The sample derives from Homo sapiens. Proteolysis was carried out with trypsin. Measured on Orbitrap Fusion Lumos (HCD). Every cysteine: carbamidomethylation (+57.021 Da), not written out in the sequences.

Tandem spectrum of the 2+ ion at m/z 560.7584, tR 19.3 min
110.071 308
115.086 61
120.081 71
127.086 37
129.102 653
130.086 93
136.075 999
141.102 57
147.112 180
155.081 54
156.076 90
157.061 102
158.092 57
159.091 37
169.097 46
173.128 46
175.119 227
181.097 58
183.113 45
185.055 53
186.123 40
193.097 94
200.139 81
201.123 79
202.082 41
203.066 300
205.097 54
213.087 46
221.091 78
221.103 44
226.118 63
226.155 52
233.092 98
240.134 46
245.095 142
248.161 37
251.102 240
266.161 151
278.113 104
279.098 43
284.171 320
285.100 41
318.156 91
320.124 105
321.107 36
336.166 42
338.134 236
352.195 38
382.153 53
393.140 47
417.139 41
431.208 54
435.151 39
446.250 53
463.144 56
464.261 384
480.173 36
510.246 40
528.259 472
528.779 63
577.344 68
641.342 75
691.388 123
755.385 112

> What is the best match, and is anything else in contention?
SN(+0.98)YNLPM(+15.99)HK
P(correct): 0.98

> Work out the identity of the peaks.
y1 at 147.112 | y2 at 284.171 | y3 at 431.208 | y4 at 528.259 | y5 at 641.342 | y6 at 755.385 | b2 at 203.066 | b4 at 480.173 | y1-H2O at 129.102 | y1-NH3 at 130.086 | y2-H2O at 266.161 | y4-CH4SO at 464.261 | y4-H2O at 510.246 | y5-CH4SO at 577.344 | y6-CH4SO at 691.388 | b2-H2O at 185.055 | b4-NH3 at 463.144 | a3 at 338.134 | internal-PM(+15.99) at 245.095 | internal-N(+0.98)Y-CO at 251.102 | internal-YN at 278.113 | internal-N(+0.98)Y at 279.098 | internal-M(+15.99)H at 285.100 | internal-PM(+15.99)H at 382.153 | internal-N(+0.98)YN at 393.140 | immonium H at 110.071 | immonium Y at 136.075

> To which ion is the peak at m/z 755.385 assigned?
At m/z 755.385: y6, corresponding to the last 6 residues (NLPMHK), charge 1+.

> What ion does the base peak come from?
m/z 136.075 is assigned as immonium Y, that is, the immonium ion of tyrosine.